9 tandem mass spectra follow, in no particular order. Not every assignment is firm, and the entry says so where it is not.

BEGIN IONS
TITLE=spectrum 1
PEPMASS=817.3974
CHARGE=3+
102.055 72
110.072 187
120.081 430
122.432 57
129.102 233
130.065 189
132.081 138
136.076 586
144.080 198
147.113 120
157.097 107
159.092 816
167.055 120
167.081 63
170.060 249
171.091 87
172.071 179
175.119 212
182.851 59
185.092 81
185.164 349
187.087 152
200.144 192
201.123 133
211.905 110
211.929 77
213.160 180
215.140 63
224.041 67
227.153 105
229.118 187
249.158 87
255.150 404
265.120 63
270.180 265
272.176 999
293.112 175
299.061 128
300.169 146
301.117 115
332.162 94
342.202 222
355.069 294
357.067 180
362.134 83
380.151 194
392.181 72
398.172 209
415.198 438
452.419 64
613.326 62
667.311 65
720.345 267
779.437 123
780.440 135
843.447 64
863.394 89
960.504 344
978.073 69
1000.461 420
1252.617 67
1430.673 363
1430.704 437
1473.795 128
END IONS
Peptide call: WLDLYESLPSFVHE(me)SQAMQR
Confidence: 40%
Alternative assignments: another sequence or form - 60%
Labelled peaks: 272.18 = a2 | 159.09 = imm W | 136.08 = imm Y | 415.20 = b3 | 120.08 = imm F | 1000.46 = y8 | 1430.67 = y12 | 720.35 = y6 | 342.20 = internal LDL | 175.12 = y1 | 110.07 = imm H | 300.17 = b2 | 332.16 = internal PSF | 863.39 = y7 | 102.06 = imm E | 392.18 = internal DLY | 667.31 = y11²⁺

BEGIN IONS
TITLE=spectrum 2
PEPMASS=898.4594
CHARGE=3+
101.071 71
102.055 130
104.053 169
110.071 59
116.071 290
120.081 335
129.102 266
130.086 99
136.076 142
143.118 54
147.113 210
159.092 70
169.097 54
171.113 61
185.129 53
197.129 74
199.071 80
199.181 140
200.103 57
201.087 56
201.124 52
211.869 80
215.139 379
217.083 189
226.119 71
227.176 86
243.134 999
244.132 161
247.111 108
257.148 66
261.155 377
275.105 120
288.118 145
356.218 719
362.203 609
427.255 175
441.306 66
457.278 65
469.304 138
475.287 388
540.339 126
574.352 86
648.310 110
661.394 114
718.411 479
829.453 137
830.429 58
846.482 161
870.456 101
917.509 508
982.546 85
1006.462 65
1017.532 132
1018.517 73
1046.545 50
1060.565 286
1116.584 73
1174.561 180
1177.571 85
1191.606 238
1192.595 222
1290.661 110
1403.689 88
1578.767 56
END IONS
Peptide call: IELIASENFVSEAVME(me)AQGSVLTNK
Confidence: 90%
Calculated monoisotopic mass: 2692.3629 Da; Source protein: Serine hydroxymethyltransferase (glyA, P39148); Stretches of unproven order: I1-E2, S6-N8, S11-A13, A17-Q18
Labelled peaks: 243.13 = b2 | 356.22 = b3 | 362.20 = y3 | 917.51 = y9 | 718.41 = y7 | 475.29 = y4 | 215.14 = a2 | 261.16 = y2 | 120.08 = imm F | 1060.57 = y10 | 129.10 = y1-H2O | 1191.61 = y11 | 147.11 = y1 | 217.08 = internal SE | 427.26 = internal ELIA | 104.05 = imm M | 244.13 = y2-NH3 | 288.12 = internal ASE | 199.18 = internal LI-CO | 469.30 = b4 | 1017.53 = b9 | 102.06 = imm E | 540.34 = b5 | 275.11 = internal ME(me) | 661.39 = y6 | 1290.66 = y12 | 247.11 = internal ME(me)-CO | 870.46 = b8 | 130.09 = y1-NH3 | 1403.69 = b13 | 574.35 = y5 | 227.18 = internal LI | 199.07 = internal SE-H2O | 1116.58 = b10 | 101.07 = imm Q | 441.31 = a4 | 457.28 = y4-H2O | 171.11 = internal AV | 200.10 = internal AQ | 201.09 = internal EA | 143.12 = internal AV-CO | 185.13 = internal IA

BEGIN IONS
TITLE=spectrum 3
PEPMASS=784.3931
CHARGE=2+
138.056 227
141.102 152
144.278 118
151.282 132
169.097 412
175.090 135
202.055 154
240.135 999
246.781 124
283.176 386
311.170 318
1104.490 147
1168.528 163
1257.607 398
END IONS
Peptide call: APAAPC[+71.0371]TPC[+71.0371]VPRSR
Confidence: 30%
Alternative assignments: another sequence or form - 70%
Labelled peaks: 240.14 = b3 | 169.10 = b2 | 1257.61 = y10 | 283.18 = a4 | 311.17 = b4 | 141.10 = a2

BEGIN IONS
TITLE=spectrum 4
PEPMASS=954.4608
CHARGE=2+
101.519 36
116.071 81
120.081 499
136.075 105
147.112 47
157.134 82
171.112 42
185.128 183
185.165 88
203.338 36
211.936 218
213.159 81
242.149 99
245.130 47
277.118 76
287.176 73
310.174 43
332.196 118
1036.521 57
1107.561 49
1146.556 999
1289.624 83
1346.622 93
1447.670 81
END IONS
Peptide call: IAFETGE(me)PQSTYFTFR
Confidence: 40%
Alternative assignments: another sequence or form - 60%
Labelled peaks: 1146.56 = y9 | 120.08 = imm F | 185.13 = b2 | 332.20 = b3 | 136.08 = imm Y | 1346.62 = y11 | 1289.62 = y10 | 157.13 = a2 | 1447.67 = y12 | 277.12 = internal FE

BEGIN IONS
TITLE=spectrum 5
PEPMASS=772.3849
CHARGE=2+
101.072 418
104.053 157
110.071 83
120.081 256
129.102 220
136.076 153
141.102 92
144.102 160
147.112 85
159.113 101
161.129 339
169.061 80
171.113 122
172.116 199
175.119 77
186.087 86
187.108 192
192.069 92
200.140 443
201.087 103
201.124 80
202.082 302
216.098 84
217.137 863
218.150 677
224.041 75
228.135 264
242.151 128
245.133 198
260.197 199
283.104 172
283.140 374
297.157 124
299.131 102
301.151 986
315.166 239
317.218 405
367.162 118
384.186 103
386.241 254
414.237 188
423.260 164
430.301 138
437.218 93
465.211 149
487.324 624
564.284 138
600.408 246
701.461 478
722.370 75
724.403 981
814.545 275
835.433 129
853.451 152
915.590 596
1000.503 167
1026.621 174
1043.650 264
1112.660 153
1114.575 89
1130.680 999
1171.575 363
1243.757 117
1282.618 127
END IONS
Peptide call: no peptide assigned

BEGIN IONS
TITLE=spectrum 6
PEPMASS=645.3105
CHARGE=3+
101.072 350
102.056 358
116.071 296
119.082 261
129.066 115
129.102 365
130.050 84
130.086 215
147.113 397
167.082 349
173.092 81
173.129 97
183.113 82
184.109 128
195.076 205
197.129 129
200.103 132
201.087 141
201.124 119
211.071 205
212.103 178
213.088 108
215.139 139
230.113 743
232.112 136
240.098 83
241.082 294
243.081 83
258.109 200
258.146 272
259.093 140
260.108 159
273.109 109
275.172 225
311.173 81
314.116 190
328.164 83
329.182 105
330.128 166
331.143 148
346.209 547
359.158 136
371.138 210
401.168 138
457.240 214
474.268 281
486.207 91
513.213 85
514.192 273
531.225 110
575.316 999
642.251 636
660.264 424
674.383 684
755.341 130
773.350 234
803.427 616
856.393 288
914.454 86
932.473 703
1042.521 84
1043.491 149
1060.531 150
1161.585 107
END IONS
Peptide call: QMAGE(me)EITQEEVTQAQK
Confidence: 90%
Calculated monoisotopic mass: 1932.9099 Da; Source protein: UPF0342 protein YheA (yheA, O07542); Stretches of unproven order: Q1-M2, G4-E5
Labelled peaks: 575.32 = y5 | 230.11 = internal TQ | 932.47 = y8 | 674.38 = y6 | 642.25 = b6-H2O | 803.43 = y7 | 346.21 = y3 | 660.26 = b6 | 147.11 = y1 | 129.10 = y1-H2O | 102.06 = imm E | 101.07 = a1 | 241.08 = internal EE-H2O | 856.39 = b8-H2O | 474.27 = y4 | 514.19 = b5-NH3 | 258.15 = y2-NH3 | 773.35 = b7 | 275.17 = y2 | 130.09 = y1-NH3 | 457.24 = y4-NH3 | 371.14 = b4-NH3 | 258.11 = internal QE | 314.12 = b3-NH3 | 212.10 = internal TQ-H2O | 330.13 = internal GE(me)E | 260.11 = b2 | 1060.53 = y9 | 1043.49 = y9-NH3 | 331.14 = b3 | 201.09 = internal GE(me) | 259.09 = internal EE | 215.14 = internal IT | 401.17 = internal AGE(me)E | 359.16 = internal TQE | 232.11 = a2 | 200.10 = internal QA | 755.34 = b7-H2O | 197.13 = internal IT-H2O | 201.12 = internal VT | 129.07 = internal AG | 531.23 = b5 | 273.11 = internal E(me)E | 1161.59 = y10 | 329.18 = y3-NH3 | 173.13 = internal VT-CO | 914.45 = y8-H2O | 513.21 = b5-H2O | 1042.52 = y9-H2O | 243.08 = b2-NH3 | 240.10 = internal QE-H2O | 328.16 = internal QAQ | 183.11 = internal VT-H2O | 173.09 = internal GE(me)-CO

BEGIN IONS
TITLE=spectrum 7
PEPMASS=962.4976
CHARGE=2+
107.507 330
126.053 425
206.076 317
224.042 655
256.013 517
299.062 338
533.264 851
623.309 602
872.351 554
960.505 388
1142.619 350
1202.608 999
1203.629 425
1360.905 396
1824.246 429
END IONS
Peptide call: DVLGTHVNQAGSLVTE(me)NR
Confidence: 35%
Alternative assignments: another sequence or form - 65%
Labelled peaks: 1202.61 = y11 | 533.26 = y4 | 623.31 = b6 | 960.51 = y9

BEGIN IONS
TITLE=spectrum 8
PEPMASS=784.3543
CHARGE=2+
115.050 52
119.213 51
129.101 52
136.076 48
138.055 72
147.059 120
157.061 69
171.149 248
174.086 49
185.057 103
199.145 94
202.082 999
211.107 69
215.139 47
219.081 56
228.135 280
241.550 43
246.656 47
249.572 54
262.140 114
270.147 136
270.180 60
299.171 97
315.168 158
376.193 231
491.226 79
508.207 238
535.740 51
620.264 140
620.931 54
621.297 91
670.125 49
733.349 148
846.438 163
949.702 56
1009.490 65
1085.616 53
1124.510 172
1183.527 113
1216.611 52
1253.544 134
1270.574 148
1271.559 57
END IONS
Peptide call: SNIEC[+71.0371]DTLIMDN[+0.9840]K
Confidence: 75%
Alternative assignments: another sequence or form - 25%
Labelled peaks: 202.08 = b2 | 508.21 = y4 | 1124.51 = y9 | 315.17 = b3 | 1253.54 = y10 | 262.14 = y2 | 185.06 = b2-NH3 | 621.30 = y5 | 129.10 = y1-H2O | 174.09 = a2

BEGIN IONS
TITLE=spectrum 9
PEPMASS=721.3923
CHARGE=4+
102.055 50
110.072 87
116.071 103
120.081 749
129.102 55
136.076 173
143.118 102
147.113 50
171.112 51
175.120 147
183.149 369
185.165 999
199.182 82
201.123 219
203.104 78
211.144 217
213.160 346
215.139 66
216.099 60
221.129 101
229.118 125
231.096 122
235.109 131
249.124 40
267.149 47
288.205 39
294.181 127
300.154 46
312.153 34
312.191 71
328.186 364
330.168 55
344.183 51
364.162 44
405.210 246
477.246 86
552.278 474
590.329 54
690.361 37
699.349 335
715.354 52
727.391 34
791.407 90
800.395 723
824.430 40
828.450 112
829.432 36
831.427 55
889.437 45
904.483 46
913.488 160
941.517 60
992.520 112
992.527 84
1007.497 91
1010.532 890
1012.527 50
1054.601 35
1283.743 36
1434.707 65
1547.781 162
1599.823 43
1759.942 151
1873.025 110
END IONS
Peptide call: LVDLTNYLLTHPHELIPLTFFSE(me)R
Confidence: 40%
Alternative assignments: another sequence or form - 60%
Labelled peaks: 185.17 = a2 | 1010.53 = y8 | 120.08 = imm F | 800.40 = y6 | 552.28 = y4 | 183.15 = internal IP-CO | 328.19 = b3 | 213.16 = b2 | 699.35 = y5 | 405.21 = y3 | 201.12 = internal DL-CO | 211.14 = internal IP | 136.08 = imm Y | 913.49 = y7 | 1759.94 = b15 | 175.12 = y1 | 235.11 = internal FS | 294.18 = internal PLT-H2O | 229.12 = internal DL | 231.10 = internal SE(me) | 992.52 = y8-H2O | 1873.03 = b16 | 221.13 = internal TF-CO | 110.07 = imm H | 477.25 = internal PHEL | 203.10 = internal SE(me)-CO | 312.19 = internal PLT | 215.14 = internal LT | 216.10 = internal TN | 330.17 = internal DLT | 590.33 = internal PHELI | 102.06 = imm E | 364.16 = internal PHE | 249.12 = internal TF | 312.15 = internal DLT-H2O

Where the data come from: The sample analysed here came from Bacillus subtilis subsp. subtilis str. 168. The study maps protein–protein interactions in Bacillus subtilis by combining in-cell crosslinking MS, co-fractionation MS and AlphaFold-Multimer structure prediction. In this co-fractionation dataset, lysates of cells crosslinked in vivo with DSSO and of untreated cells (three replicates each) were separated by size exclusion chromatography and fractions analysed by label-free LC-MS/MS to compare co-elution profiles. Cleavage enzyme: trypsin. Which instrument? Q Exactive.